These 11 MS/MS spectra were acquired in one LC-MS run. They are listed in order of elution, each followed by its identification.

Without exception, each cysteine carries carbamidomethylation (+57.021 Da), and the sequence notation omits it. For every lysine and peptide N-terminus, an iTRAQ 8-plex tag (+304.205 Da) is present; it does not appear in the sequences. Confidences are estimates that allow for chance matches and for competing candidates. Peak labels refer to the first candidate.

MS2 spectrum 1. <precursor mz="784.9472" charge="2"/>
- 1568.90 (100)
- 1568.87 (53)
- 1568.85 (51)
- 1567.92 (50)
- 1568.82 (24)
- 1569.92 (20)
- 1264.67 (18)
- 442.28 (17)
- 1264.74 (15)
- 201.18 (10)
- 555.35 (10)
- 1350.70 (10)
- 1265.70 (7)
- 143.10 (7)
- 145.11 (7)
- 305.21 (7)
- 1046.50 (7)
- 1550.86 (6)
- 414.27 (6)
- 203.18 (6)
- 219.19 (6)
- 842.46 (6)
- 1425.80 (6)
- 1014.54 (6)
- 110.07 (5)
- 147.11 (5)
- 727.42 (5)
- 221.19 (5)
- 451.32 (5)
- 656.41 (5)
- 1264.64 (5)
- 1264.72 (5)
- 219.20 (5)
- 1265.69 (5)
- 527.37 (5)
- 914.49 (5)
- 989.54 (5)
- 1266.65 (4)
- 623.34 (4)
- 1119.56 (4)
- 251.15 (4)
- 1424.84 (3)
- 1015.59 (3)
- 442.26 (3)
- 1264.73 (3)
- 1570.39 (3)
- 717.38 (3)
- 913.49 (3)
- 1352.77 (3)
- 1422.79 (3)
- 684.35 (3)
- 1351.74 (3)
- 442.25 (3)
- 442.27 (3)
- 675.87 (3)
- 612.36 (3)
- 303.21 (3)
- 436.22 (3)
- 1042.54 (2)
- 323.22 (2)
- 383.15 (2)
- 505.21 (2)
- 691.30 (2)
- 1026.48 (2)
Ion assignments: 451.32 y1 +K, 727.42 y3 +FE, 913.49 y5 +GE, 1014.54 y6 +T, 442.27 b1 +H, 555.35 b2 +L, 656.41 b3 +T, 842.46 b5 +GE, 989.54 b6 +F, 414.27 a1, 527.37 a2, 1568.87 prec, 110.07 Imm-H
Peptide: HLTGEFEK (fairly confident)

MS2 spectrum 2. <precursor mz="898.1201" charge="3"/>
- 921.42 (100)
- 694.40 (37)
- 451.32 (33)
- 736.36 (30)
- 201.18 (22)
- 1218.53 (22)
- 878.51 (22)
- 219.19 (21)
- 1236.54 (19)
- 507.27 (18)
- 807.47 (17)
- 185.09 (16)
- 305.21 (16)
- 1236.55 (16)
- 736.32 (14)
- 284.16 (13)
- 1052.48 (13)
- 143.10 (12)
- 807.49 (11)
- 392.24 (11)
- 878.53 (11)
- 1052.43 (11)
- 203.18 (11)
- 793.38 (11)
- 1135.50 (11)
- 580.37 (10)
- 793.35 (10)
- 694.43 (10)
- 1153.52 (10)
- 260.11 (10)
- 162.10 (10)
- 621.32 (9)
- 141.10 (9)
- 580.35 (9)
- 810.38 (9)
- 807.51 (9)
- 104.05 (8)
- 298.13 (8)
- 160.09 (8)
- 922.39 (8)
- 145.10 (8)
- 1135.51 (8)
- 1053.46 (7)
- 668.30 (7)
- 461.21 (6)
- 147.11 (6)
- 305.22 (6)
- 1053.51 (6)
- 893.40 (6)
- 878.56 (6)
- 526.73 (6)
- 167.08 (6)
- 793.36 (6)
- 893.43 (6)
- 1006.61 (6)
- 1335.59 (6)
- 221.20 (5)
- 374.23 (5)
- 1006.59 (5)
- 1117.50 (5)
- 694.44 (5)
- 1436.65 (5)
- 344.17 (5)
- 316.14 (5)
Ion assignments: 451.32 y1 +K, 580.37 y2 +E, 694.40 y3 +N, 807.49 y4 +I, 878.53 y5 +A, 1006.59 y6 +Q, 392.24 b1 +S, 507.27 b2 +D, 621.32 b3 +N, 736.36 b4 +D, 793.36 b5 +G, 921.42 b6 +Q, 1052.48 b7 +M, 1153.52 b8 +T, 1135.50 b8-H2O, 1236.55 b9-H2O, 1436.65 b11-H2O, 893.43 a6, 260.11 internal-QM, 104.05 Imm-M
Peptide: SDNDGQMTTVTTMQAINEK (confident)

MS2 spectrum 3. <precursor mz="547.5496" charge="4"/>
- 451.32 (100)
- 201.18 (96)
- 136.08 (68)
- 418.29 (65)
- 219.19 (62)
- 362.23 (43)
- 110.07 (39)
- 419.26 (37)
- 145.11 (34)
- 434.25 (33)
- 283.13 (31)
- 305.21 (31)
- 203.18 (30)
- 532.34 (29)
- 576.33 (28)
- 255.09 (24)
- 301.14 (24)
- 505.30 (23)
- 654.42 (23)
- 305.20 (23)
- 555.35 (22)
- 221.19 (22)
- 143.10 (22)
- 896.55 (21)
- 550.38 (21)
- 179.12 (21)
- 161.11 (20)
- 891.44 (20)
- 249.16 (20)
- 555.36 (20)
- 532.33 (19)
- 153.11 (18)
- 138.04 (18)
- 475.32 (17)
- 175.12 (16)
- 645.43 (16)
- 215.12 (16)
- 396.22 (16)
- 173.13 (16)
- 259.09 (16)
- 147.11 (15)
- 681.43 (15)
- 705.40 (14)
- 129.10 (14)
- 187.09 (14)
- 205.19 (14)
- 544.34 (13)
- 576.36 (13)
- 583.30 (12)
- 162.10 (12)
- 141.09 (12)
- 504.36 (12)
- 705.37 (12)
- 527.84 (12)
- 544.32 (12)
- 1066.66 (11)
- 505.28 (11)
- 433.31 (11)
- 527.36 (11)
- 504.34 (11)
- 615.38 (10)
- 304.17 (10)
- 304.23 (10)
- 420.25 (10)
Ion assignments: 451.32 y1 +K, 550.38 y2 +V, 681.43 y3 +M, 434.25 b1 +E, 505.30 b2 +A, 576.33 b3 +A, 705.37 b4 +E, 891.44 b6 +EG, 433.31 y1-H2O, 305.21 intact tag
Peptide: EAAEEGLISSSQMVK (confident)

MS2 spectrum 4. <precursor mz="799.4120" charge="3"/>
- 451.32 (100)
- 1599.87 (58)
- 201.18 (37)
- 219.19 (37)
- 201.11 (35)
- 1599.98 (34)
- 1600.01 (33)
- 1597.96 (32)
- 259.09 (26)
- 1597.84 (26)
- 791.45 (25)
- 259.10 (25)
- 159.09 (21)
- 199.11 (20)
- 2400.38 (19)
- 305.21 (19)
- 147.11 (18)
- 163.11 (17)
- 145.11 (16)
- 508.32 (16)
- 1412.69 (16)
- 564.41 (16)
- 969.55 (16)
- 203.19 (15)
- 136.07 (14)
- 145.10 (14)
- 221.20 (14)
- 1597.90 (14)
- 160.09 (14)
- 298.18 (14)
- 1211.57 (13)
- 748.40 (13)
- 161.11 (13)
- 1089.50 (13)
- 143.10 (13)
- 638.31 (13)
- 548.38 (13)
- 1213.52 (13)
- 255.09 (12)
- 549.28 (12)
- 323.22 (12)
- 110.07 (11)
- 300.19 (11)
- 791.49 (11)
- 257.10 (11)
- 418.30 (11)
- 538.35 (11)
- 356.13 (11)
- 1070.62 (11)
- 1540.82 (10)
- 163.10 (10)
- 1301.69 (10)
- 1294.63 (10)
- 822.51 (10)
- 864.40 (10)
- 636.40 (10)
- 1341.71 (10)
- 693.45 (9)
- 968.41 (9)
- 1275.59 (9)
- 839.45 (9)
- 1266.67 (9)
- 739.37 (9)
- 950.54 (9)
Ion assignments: 451.32 y1 +K, 693.45 y3 +EL, 969.55 y5 +FE, 1070.62 y6 +T, 638.31 b3 +SMD, 739.37 b4 +T, 1213.52 b9
Peptide: SMDTDNSGTITFEELK (fairly confident)

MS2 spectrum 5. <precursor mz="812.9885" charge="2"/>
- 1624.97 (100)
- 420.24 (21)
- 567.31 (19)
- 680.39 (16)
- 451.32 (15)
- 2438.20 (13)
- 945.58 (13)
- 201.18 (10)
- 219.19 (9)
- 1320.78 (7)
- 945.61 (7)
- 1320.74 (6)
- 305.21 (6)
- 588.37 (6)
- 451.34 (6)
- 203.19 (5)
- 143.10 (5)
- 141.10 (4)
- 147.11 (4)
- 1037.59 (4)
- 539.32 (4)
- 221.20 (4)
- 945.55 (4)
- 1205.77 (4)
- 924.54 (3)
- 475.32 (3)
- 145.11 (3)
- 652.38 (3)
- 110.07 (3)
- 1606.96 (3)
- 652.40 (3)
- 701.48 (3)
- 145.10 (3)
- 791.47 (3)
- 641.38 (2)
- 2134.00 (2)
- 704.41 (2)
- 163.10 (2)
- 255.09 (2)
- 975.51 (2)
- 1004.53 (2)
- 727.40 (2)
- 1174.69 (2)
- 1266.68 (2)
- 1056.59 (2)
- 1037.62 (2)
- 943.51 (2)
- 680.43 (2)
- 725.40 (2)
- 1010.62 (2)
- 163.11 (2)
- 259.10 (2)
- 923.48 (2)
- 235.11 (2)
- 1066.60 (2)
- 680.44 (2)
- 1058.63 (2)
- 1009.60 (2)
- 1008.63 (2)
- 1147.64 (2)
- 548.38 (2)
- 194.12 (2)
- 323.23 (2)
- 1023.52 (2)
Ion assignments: 451.32 y1 +K, 588.37 y2 +H, 945.58 y5 +PFL, 420.24 b1 +D, 567.31 b2 +F, 680.39 b3 +L, 1037.59 b6 +PFL, 539.32 a2, 652.40 a3, 1009.60 a6, 1624.97 prec, 110.07 Imm-H, 305.21 intact tag
Peptide: DFLPFLHK (confident)

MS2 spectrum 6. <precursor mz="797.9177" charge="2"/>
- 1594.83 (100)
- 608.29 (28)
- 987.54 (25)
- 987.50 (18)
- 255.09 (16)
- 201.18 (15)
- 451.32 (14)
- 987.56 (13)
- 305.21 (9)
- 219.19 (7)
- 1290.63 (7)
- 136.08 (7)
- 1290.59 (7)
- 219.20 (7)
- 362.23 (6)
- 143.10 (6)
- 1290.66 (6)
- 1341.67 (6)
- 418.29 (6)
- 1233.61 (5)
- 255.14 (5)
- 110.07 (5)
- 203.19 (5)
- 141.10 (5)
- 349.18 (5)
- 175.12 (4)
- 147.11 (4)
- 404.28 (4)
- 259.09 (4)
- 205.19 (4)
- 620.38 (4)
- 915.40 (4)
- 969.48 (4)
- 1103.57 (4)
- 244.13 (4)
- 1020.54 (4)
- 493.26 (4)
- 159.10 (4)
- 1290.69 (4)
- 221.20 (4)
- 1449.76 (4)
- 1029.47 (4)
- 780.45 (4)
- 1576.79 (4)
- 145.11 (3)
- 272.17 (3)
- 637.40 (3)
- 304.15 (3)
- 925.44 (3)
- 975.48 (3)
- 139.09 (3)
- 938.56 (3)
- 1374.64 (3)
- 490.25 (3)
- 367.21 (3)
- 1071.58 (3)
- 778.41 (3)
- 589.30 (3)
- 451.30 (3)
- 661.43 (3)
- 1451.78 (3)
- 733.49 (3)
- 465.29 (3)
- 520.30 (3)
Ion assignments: 175.12 y1 +R, 272.17 y2 +P, 490.25 y4 +MS, 987.54 y9, 1233.61 y11 +MD, 362.23 b1 +G, 608.29 b3 +MD, 255.14 y2-NH3, 1594.83 prec, 305.21 intact tag
Peptide: GMDPLSSIMSPR (fairly confident)

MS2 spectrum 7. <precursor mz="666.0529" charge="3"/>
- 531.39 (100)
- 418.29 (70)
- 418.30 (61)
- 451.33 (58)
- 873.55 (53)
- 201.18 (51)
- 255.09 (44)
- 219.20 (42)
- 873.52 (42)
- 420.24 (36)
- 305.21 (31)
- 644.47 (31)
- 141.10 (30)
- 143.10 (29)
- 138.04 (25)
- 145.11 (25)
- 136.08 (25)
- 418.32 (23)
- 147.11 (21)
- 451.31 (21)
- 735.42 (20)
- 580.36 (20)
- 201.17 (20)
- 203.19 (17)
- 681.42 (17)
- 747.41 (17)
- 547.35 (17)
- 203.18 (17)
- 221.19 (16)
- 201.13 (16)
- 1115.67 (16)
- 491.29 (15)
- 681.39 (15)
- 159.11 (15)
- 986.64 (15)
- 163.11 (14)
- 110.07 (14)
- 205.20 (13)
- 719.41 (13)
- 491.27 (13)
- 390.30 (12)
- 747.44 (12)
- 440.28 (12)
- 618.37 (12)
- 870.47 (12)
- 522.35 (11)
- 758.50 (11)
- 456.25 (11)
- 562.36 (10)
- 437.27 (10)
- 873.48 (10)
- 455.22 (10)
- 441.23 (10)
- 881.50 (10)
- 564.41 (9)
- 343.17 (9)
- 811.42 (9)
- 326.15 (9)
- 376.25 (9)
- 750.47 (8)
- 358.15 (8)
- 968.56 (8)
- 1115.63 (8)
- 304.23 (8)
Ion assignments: 451.33 y1 +K, 580.36 y2 +E, 681.42 y3 +T, 881.50 y5 +AE, 418.30 b1 +L, 531.39 b2 +L, 644.47 b3 +L, 758.50 b4 +N, 873.55 b5 +D, 986.64 b6 +L, 1115.67 b7 +E, 562.36 y2-H2O, 390.30 a1, 343.17 internal-LND, 305.21 intact tag
Peptide: LLLNDLEAETEK (confident)

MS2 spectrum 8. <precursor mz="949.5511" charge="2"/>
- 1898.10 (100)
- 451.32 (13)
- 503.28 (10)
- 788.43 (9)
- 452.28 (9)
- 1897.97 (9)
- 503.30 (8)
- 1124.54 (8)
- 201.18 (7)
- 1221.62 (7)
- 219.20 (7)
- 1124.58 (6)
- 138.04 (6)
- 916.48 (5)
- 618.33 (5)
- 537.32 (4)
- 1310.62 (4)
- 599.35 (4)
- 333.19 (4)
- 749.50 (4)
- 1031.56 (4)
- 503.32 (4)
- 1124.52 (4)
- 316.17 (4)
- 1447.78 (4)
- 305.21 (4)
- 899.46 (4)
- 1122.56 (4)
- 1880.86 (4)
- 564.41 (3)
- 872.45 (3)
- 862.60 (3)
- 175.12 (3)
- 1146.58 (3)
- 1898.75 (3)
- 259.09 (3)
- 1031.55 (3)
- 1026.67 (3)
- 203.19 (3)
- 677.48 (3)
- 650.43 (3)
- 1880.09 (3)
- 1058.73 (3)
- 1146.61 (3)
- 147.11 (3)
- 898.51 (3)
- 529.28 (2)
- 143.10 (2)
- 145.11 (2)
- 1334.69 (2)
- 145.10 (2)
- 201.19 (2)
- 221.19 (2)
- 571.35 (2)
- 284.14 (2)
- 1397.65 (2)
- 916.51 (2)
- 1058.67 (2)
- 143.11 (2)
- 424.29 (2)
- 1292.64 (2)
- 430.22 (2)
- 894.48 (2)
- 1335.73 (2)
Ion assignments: 451.32 y1 +K, 564.41 y2 +L, 677.48 y3 +I, 1026.67 y6 +SYV, 452.28 b1 +F, 599.35 b2 +F, 872.45 b5 +TGD, 1122.56 b7 +SY, 1221.62 b8 +V, 1334.69 b9 +I, 1447.78 b10 +L, 424.29 a1, 571.35 a2, 1898.10 prec
Peptide: FFTGDSYVILK (confident)

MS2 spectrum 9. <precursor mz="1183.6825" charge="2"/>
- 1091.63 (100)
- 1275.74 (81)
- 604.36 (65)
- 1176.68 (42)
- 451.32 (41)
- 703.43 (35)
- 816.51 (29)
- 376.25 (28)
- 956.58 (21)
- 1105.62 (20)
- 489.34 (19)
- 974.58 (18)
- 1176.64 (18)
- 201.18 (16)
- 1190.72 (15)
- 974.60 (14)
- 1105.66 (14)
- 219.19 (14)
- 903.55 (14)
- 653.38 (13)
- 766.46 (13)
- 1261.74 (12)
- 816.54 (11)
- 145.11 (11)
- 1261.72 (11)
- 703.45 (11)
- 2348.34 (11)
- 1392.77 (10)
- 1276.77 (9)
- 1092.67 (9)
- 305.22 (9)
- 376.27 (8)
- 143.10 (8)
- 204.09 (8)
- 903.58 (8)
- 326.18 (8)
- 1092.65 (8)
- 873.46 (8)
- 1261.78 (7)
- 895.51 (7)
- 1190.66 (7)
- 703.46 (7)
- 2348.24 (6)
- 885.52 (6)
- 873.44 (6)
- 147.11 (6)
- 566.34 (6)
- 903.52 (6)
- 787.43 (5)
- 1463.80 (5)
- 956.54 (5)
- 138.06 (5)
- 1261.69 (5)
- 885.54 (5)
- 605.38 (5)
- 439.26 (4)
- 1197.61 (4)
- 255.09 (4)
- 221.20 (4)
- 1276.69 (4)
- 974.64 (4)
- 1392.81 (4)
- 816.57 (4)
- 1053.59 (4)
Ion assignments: 451.32 y1 +K, 566.34 y2 +D, 653.38 y3 +S, 766.46 y4 +L, 895.51 y5 +E, 1091.63 y7 +PV, 1190.72 y8 +V, 1261.72 y9 +A, 1392.77 y10 +M, 1463.80 y11 +A, 376.25 b1 +A, 489.34 b2 +L, 604.36 b3 +D, 703.43 b4 +V, 816.51 b5 +L, 903.55 b6 +S, 974.58 b7 +A, 1105.62 b8 +M, 1176.68 b9 +A, 1275.74 b10 +V, 885.54 b6-H2O, 956.58 b7-H2O, 439.26 internal-PVEL, 305.22 intact tag
Peptide: ALDVLSAMAVPVELSDK (confident)

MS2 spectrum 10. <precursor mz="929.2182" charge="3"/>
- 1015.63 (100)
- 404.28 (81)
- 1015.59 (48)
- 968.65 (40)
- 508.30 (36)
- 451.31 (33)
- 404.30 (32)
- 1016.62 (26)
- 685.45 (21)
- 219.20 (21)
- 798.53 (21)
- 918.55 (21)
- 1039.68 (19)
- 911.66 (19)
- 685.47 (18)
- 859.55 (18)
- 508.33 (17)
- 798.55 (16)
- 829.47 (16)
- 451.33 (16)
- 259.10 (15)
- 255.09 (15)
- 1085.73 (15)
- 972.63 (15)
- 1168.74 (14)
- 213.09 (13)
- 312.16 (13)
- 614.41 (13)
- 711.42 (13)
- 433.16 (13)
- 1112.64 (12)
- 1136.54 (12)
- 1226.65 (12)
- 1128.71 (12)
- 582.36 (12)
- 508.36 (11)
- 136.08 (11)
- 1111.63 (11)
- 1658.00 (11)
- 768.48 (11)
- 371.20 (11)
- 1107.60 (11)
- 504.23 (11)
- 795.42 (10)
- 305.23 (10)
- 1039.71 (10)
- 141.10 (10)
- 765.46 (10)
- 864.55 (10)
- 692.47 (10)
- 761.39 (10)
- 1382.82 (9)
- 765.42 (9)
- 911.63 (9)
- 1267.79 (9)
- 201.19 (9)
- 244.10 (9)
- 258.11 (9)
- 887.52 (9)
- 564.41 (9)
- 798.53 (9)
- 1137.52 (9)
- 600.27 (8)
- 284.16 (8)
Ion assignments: 451.31 y1 +K, 564.41 y2 +L, 692.47 y3 +Q, 918.55 y5 +PE, 1015.59 y6 +P, 508.30 y6^2+, 1128.71 y7 +L, 404.28 b1 +V, 614.41 b3 +PI, 685.45 b4 +A, 798.53 b5 +L, 911.63 b6 +L, 968.65 b7 +G, 1039.68 b8 +A, 1168.74 b9 +E, 1267.79 b10 +V, 1382.82 b11 +D
Peptide: VPIALLGAEVDQFLPPEQLK (confident)

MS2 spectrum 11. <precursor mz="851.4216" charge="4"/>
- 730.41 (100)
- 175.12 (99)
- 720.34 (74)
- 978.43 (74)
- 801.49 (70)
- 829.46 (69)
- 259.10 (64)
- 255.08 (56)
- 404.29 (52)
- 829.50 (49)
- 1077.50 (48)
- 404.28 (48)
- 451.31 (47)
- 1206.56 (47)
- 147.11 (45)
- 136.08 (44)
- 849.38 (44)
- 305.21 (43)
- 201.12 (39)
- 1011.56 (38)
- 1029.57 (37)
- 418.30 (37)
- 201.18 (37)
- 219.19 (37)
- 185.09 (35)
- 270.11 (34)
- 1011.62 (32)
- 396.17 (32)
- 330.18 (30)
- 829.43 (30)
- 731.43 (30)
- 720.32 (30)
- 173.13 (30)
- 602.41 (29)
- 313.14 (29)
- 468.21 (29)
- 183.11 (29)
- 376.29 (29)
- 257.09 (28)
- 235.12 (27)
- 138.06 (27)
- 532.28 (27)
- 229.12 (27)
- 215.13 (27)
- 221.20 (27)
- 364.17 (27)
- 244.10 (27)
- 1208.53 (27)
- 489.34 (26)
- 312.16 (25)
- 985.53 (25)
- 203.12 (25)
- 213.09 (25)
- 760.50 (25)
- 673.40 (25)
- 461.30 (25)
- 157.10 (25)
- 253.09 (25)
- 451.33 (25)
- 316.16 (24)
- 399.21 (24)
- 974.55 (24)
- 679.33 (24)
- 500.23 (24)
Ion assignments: 175.12 y1 +R, 532.28 y4 +EID, 720.34 y6 +GM, 849.38 y7 +E, 978.43 y8 +E, 1077.50 y9 +V, 1206.56 y10 +E, 404.28 b1 +V, 461.30 b2 +G, 730.41 b5 +PDG, 829.46 b6 +V, 1011.56 b8-H2O, 376.29 a1, 801.49 a6, 305.21 intact tag
Peptide: VGPDGVLSIESSSSFETTVEVEEGMEIDR (fairly confident)

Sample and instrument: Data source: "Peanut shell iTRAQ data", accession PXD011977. The biological source of the sample is Arachis hypogaea. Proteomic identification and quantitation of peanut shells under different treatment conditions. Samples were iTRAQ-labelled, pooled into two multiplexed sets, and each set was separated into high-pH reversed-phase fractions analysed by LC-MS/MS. Proteins were proteolysed with trypsin. Run on TripleTOF 5600.